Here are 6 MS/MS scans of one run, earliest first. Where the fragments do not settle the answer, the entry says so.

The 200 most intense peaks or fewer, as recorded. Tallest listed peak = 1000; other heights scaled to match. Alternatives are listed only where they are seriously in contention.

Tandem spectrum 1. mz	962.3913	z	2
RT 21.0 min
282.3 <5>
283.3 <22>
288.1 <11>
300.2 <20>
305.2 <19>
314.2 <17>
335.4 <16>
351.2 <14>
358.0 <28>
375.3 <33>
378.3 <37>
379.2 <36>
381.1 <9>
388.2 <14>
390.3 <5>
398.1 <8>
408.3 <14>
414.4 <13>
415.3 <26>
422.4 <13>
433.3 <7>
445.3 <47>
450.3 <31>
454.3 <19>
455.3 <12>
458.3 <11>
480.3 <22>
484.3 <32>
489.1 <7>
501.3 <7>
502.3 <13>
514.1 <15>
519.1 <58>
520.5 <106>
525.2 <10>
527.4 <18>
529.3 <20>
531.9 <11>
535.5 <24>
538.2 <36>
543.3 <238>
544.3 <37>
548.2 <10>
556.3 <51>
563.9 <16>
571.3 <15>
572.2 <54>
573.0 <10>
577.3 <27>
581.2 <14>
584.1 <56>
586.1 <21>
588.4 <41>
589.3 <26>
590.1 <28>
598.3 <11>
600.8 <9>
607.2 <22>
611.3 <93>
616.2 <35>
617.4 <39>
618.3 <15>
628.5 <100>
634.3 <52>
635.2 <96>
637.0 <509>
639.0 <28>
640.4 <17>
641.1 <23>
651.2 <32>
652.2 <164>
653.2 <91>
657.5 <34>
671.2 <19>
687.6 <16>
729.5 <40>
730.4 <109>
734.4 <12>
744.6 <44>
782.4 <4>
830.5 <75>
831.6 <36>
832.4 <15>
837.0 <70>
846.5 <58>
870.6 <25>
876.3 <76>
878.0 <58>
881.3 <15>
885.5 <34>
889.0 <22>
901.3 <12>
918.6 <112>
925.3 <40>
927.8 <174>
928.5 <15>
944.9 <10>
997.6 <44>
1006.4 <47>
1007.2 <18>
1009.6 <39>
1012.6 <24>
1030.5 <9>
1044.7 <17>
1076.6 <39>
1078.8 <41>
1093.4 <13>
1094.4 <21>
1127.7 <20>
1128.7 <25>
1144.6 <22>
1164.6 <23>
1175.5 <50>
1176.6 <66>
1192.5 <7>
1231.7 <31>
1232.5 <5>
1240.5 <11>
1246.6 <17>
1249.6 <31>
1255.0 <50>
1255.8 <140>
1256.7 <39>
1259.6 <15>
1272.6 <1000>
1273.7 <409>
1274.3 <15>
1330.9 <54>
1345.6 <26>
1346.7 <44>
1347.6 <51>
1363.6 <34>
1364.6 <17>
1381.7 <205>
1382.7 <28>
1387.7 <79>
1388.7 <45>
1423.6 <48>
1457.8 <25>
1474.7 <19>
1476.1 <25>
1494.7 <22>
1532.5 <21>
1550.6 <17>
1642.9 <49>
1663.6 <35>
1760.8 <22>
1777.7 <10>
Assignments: y3 +NNK 375.3; y5 +PA 543.3; y6 +N 657.5; y7 +S 744.6; y9 +SS 918.6; y11 +PC(+57.02) 1175.5; y12 +P 1272.6; y12(2+) 637.0; y13 +D 1387.7; b4 450.3; b6 +SD 652.2; b8 +PP 846.5; b9 +C(+57.02) 1006.4; b13 1381.7; b16 +PAN 1663.6; b5-18 519.1; b5-17 520.5; b6-18 634.3; b6-17 635.2; b12-18 1249.6; b13-18 1363.6; b15-17 1532.5; b17-17 1760.8; y5 M+1 544.3; b6 M+1 653.2; b9 M+1 1007.2; y12 M+1 1273.7; b13 M+1 1382.7; y13 M+1 1388.7
Best candidate: GDYNSDPPC(+57.02)SSSNPANNK
Probability: 0.99
Modified residues: carbamidomethylation on C9
Chemical formula: C76H114N24O33S
Precursor error: -1.1 ppm
Cleavages seen: 11 of 17
Precursor neutral mass: 1922.768 Da
Termini: one end was not made by the enzyme
Order taken from the database: G1-N4, P14-A15, N17-K18

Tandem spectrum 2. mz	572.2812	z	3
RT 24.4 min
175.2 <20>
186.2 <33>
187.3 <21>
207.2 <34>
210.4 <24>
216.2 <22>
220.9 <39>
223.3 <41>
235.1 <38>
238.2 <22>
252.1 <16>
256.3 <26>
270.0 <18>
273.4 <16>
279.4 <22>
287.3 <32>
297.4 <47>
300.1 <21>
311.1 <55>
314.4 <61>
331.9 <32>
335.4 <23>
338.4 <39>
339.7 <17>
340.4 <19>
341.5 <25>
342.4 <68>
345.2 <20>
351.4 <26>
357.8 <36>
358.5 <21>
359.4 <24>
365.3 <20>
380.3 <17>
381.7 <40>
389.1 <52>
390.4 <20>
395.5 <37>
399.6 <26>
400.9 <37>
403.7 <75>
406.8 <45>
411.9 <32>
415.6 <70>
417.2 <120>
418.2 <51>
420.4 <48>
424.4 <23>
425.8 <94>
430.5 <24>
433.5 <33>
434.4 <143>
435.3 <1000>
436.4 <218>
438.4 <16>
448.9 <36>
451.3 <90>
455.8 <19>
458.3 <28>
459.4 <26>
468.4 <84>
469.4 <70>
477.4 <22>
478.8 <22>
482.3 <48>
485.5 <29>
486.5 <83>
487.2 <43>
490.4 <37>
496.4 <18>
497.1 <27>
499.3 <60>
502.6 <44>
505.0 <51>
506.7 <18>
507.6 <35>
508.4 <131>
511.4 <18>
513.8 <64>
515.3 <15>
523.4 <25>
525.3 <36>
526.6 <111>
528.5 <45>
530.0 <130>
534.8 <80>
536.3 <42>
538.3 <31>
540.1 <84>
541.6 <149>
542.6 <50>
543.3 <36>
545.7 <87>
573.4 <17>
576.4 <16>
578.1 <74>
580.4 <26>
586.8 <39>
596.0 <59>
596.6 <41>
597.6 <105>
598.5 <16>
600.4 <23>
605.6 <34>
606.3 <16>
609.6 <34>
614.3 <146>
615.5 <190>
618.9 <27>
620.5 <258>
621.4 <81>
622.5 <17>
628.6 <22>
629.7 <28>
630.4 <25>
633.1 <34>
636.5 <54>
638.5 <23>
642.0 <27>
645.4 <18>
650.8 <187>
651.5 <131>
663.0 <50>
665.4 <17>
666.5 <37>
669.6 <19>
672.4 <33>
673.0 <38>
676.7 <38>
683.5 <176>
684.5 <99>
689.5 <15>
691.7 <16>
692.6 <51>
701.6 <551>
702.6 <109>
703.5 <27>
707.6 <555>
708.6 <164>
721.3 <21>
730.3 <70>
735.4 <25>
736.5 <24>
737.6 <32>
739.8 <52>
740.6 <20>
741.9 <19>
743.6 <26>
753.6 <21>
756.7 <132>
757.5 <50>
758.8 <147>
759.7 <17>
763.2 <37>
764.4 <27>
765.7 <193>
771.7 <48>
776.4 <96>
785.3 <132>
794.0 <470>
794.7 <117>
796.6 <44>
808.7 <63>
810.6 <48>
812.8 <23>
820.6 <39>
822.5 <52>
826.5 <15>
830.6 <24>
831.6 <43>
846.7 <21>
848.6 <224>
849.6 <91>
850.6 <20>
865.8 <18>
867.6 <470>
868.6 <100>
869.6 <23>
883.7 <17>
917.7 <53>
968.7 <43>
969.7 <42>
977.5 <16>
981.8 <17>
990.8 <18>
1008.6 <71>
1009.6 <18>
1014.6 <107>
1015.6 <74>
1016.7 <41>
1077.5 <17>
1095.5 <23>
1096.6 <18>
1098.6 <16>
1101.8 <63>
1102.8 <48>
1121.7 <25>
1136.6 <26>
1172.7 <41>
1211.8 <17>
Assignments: y1 +R 175.2; y2 +Y 338.4; y3 +P 435.3; y4 +K(+57.02) 620.5; y5 +S 707.6; y6 +C(+57.02) 867.6; y7 +F 1014.6; y9 +AS 1172.7; y10(2+) +G 615.5; y13(2+) +QTA 765.7; y14(2+) +G 794.0; y14(3+) 530.0; b3 +KGQ 314.4; b5 +TA 486.5; b9 848.6; b10 +C(+57.02) 1008.6; y13-18(2+) 756.7; y14-18(2+) 785.3; b8-18 683.5; y6(2+) or y11(3+) 434.4; b5-18 or y12(3+) 468.4; y12(2+) or b8 701.6; y3 M+1 436.4; y4 M+1 621.4; b8-18 M+1 684.5; y5 M+1 708.6; b9 M+1 849.6; y6 M+1 868.6; b10 M+1 1009.6; y7 M+1 1015.6
Best candidate: KGQTAGASFC(+57.02)SK(+57.02)PYR
Probability: 0.90
Modified residues: carbamidomethylation on C10 and carbamidomethylation on K12
Chemical formula: C73H115N23O23S
Precursor error: -2.3 ppm
Cleavages seen: 12 of 14
Precursor neutral mass: 1713.822 Da
Order taken from the database: T4-A5, A7-S8

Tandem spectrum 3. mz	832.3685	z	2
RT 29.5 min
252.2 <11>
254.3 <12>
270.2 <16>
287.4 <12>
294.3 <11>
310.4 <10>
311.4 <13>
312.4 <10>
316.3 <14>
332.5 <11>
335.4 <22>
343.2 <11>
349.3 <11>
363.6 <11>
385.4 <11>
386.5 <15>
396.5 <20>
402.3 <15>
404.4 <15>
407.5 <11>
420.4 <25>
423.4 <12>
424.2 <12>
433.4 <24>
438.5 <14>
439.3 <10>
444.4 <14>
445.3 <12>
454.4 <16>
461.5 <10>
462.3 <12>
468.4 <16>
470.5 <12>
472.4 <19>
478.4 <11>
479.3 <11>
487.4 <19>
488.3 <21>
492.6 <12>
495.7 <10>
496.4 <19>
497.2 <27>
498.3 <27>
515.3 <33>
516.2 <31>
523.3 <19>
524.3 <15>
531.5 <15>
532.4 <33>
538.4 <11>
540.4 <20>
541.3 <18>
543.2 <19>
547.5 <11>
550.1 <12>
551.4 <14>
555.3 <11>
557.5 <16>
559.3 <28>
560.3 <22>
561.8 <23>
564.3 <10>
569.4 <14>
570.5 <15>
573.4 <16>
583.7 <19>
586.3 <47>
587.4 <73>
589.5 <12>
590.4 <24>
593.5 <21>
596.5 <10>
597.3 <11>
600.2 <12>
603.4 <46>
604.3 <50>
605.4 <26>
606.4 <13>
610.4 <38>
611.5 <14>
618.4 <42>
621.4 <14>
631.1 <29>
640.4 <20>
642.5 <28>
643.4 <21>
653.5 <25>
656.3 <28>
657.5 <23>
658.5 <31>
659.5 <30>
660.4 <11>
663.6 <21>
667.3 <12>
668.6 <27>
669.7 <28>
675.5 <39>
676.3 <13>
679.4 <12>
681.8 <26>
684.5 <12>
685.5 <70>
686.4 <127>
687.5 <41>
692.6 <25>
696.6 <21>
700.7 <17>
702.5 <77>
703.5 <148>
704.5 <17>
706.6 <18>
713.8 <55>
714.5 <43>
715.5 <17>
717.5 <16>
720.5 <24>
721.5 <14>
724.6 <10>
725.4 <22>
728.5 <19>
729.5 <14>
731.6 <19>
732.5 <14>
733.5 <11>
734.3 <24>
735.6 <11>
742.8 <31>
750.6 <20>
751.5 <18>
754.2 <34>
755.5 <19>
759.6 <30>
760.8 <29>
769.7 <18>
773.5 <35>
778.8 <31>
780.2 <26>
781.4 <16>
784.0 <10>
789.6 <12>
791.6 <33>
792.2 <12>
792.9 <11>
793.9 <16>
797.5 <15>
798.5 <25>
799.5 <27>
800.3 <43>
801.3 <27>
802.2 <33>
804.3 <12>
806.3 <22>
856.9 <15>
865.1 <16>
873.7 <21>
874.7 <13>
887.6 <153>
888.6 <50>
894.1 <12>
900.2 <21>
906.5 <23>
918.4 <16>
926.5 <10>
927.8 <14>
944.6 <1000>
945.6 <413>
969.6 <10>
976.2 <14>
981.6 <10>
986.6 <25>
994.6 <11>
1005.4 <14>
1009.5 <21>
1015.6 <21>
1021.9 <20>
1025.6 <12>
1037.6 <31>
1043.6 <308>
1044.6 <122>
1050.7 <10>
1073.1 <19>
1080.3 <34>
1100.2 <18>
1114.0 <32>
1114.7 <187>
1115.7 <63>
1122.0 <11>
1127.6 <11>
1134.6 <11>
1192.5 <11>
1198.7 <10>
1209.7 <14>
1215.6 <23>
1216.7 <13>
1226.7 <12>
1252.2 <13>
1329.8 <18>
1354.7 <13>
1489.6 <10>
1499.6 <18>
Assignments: y4 610.4; y5 +Y 773.5; y7 +GG 887.6; y8 +G 944.6; y9 +V 1043.6; y10 +A 1114.7; y11 +T 1215.6; b3 +YGN 335.4; b7 720.5; y3-18 420.4; b5-18 532.4; b6-18 603.4; b6-17 604.3; b7-18 702.5; b7-17 703.5; b8-18 759.6; b11-17 1037.6; b6-17 M+1 605.4; y4 M+1 611.5; b7-17 M+1 704.5; b7 M+1 721.5; y7 M+1 888.6; y8 M+1 945.6; y9 M+1 1044.6; y10 M+1 1115.7; y11 M+1 1216.7
Best candidate: YGNNTAVGGGYD(+57.02)QYK
Probability: 0.70
Alternatives: none of these 0.30
Precursor neutral mass: 1662.722 Da

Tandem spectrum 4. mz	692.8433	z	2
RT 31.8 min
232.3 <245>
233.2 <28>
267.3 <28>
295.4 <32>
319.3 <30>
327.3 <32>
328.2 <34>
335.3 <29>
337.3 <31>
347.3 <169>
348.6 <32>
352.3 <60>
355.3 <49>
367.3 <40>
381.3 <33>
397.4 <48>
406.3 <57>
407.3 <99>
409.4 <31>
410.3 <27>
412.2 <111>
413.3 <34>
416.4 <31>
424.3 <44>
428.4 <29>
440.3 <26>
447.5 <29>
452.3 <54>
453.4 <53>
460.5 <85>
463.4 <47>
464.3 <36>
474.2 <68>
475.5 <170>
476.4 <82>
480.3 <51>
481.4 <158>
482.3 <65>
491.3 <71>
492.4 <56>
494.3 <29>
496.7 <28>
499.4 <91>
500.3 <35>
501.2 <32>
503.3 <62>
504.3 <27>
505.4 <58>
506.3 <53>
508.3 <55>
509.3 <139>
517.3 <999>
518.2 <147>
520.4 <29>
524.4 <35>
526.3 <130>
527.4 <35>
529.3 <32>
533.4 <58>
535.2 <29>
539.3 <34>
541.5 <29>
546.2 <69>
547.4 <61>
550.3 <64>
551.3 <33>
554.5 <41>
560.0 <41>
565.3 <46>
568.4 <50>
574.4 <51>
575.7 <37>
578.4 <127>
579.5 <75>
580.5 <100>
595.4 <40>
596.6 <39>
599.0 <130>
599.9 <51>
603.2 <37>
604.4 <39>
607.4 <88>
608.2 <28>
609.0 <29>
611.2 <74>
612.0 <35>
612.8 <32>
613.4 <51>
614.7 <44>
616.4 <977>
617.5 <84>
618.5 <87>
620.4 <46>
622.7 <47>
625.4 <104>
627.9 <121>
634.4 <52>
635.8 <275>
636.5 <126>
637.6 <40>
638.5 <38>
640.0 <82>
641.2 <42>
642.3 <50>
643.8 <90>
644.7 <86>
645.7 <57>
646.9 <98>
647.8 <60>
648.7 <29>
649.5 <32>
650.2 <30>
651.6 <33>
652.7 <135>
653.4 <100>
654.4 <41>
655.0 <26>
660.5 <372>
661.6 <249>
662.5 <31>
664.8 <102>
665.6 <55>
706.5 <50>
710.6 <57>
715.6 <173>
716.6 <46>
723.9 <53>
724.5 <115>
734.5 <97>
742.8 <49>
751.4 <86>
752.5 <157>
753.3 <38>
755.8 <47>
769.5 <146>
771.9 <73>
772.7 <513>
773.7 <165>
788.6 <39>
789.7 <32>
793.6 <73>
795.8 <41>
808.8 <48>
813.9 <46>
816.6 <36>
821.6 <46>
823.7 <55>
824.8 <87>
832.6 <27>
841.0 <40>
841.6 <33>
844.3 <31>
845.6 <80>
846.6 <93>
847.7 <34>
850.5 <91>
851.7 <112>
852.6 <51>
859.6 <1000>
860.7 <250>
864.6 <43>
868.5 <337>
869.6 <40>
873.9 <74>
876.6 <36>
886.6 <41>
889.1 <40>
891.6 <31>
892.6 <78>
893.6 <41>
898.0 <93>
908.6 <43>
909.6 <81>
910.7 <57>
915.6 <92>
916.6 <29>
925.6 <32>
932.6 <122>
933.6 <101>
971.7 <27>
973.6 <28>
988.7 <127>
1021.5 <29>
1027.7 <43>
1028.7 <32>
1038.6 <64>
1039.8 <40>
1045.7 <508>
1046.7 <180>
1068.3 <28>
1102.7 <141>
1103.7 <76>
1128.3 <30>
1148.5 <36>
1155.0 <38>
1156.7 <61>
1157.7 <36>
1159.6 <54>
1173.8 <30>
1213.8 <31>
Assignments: y2 +GR 232.3; y3 +D 347.3; y4 +L 460.5; y5 +G 517.3; y6 +V 616.4; y7 +V 715.6; y8 +G 772.7; y9 +S 859.6; y10 +E 988.7; y11 +G 1045.7; y12 +Q 1173.8; b4 397.4; b5 +E 526.3; b6 +S 613.4; b8 +GV 769.5; b9 +V 868.5; b10 +G 925.6; b11 +L 1038.6; y5-18 499.4; b5-17 509.3; b6-18 595.4; b7-17 653.4; b8-18 751.4; b8-17 752.5; b9-18 850.5; y5 M+1 518.2; b5 M+1 527.4; y6 M+1 617.5; b7-17 M+1 654.4; y7 M+1 716.6; b8-17 M+1 753.3; y8 M+1 773.7; y9 M+1 860.7; b9 M+1 869.6; b11 M+1 1039.8; y11 M+1 1046.7
Best candidate: (+57.02)-GPQGESGVVGLDGR
Probability: 0.35
Alternatives: GPQGE(+57.02)SGVVGLDGR 0.20; none of these 0.45
Localization is not certain.
Precursor neutral mass: 1383.672 Da

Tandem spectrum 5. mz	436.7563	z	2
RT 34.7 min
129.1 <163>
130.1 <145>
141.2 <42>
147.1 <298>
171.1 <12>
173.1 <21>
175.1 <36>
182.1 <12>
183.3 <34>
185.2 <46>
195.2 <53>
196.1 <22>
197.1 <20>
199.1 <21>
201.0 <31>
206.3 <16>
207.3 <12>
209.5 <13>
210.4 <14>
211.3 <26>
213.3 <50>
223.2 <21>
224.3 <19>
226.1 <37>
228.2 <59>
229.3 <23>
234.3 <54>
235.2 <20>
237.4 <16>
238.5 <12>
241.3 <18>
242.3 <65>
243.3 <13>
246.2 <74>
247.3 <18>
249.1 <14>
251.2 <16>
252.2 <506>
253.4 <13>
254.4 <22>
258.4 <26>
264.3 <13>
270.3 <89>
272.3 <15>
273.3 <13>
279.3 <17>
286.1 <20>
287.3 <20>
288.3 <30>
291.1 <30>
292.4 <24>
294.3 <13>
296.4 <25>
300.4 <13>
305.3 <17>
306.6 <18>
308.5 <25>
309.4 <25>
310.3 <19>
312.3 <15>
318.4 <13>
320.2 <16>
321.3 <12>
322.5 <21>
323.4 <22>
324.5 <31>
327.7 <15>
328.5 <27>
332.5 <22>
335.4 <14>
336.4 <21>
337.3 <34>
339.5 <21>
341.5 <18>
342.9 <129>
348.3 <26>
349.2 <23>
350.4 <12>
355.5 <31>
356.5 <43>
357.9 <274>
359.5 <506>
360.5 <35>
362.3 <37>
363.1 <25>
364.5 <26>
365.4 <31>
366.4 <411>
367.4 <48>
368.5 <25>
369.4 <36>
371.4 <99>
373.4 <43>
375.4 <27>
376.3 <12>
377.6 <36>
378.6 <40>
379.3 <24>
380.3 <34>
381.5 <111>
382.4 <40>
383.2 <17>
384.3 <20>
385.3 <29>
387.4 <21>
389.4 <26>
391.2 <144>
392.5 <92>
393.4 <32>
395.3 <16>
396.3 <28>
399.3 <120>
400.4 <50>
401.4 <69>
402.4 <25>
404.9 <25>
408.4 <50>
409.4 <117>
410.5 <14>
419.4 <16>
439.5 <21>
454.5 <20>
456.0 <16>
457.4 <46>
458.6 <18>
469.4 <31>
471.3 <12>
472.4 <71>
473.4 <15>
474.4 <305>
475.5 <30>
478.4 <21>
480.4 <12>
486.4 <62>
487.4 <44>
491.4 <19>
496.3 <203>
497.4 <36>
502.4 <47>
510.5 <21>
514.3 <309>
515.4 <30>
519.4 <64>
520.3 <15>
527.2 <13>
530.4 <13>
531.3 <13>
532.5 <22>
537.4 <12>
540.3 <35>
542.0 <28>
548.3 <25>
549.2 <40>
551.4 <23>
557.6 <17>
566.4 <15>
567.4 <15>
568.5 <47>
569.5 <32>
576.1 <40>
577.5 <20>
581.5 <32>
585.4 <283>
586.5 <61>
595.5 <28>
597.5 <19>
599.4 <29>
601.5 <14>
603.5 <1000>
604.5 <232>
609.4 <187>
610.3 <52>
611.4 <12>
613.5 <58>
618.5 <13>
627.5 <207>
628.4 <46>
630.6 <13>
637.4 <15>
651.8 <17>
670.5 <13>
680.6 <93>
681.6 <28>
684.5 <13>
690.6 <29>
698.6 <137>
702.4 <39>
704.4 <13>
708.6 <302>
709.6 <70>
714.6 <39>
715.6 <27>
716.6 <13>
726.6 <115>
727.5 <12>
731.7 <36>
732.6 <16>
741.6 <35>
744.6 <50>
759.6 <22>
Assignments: y1 +K 147.1; y2 +V 246.2; y3 +I 359.5; y4 +D 474.4; y5 +E 603.5; y6(2+) +K 366.4; b2 +(+27.99)-IK 270.3; b3 +E 399.3; b4 +D 514.3; b5 +I 627.5; b6 +V 726.6; y1-18 129.1; y5-18 585.4; b2-18 252.2; b3-18 381.5; b4-18 496.3; b5-18 609.4; b6-18 708.6; a3 371.4; y3 M+1 360.5; y4 M+1 475.5; b4 M+1 515.4; y5 M+1 604.5; b5-18 M+1 610.3; b5 M+1 628.4; b6 M+1 727.5
Best candidate: (+27.99)-IKEDIVK
Probability: 0.85
Alternatives: none of these 0.15
Modified residues: formylation on the N-terminus
Chemical formula: C39H69N9O13
Precursor error: -3.9 ppm
Cleavages seen: 6 of 6
Precursor neutral mass: 871.498 Da
Order taken from the database: none

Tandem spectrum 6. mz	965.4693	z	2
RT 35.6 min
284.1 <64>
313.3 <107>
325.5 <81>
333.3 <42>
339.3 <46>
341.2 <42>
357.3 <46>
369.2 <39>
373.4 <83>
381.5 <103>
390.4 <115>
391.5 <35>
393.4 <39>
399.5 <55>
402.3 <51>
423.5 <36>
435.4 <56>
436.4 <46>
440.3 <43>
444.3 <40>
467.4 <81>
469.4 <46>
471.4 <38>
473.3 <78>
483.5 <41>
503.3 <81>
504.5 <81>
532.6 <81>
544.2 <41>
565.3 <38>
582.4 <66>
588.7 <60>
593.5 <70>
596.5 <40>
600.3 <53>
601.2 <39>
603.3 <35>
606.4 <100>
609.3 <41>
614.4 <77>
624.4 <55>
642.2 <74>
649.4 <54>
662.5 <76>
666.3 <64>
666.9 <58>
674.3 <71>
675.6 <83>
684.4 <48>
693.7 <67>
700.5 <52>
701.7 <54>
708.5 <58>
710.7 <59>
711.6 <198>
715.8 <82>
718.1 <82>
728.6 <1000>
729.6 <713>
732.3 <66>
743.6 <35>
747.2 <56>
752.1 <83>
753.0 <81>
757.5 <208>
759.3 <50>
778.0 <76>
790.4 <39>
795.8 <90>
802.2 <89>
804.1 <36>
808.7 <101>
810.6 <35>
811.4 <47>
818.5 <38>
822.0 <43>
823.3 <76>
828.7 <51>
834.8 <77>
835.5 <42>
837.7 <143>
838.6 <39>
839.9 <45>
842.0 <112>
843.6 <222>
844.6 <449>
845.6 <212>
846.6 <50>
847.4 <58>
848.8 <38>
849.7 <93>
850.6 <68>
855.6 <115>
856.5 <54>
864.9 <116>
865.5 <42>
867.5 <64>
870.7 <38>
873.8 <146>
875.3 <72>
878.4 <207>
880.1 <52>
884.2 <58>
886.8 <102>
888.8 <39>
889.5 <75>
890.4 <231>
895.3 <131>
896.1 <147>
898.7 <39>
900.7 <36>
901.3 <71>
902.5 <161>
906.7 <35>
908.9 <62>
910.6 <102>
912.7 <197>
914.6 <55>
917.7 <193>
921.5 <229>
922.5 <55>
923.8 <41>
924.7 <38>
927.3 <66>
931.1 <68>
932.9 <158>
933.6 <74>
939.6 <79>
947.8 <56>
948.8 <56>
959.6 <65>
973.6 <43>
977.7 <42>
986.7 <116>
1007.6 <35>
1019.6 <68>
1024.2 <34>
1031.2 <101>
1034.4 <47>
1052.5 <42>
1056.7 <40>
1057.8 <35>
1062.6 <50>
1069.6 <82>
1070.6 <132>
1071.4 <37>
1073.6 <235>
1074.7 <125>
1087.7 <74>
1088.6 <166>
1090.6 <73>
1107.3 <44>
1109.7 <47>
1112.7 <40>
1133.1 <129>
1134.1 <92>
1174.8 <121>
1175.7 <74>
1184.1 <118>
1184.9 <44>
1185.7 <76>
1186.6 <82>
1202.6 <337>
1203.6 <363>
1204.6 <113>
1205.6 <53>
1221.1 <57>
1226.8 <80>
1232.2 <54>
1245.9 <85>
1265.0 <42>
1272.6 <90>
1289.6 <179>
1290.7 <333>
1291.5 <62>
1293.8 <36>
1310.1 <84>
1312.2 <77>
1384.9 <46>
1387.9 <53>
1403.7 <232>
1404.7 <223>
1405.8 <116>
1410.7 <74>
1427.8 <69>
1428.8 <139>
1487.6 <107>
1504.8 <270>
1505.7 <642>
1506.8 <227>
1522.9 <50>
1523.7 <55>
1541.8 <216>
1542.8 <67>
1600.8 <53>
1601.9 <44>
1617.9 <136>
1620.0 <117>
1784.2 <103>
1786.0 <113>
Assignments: y3 +NEK 390.4; y4 +I 503.3; y6 +PQ 728.6; y7 +D 843.6; y9 +TE 1073.6; y10 +T 1174.8; y11 +S(+27.99) 1289.6; y12 +N 1403.7; y13 +T 1504.8; y14 +I 1617.9; b3 +IAQ 313.3; b10 1087.7; b11 +D 1202.6; b13 +PQ 1427.8; y5-17 614.4; y14-17 1600.8; b6-17 624.4; b10-18 1069.6; b10-17 1070.6; b11-17 1185.7; b13-17 1410.7; y3 M+1 391.5; y9 M+1 1074.7; y10 M+1 1175.7; y12 M+1 1404.7; y14-17 M+1 1601.9
Best candidate: IAQITNS(+27.99)TTEDPQINEK
Probability: 0.90
Modified residues: formylation on S7
Chemical formula: C80H132N22O33
Precursor error: -4.5 ppm
Cleavages seen: 10 of 16
Precursor neutral mass: 1928.924 Da
Order taken from the database: I1-Q3, T9-E10, P12-Q13, N15-K17

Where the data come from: Sample origin: Drosophila melanogaster. tagged TIM or PER with kinases, plus PRL-1 or PRL-1 dsRNA. Experimental condition: strain: S2; material: cells, immunoprecipitated gel band. The sample was digested using trypsin. Acquisition: CID on LTQ Orbitrap Elite. Fragment masses are of low resolution, good to about 0.5 m/z.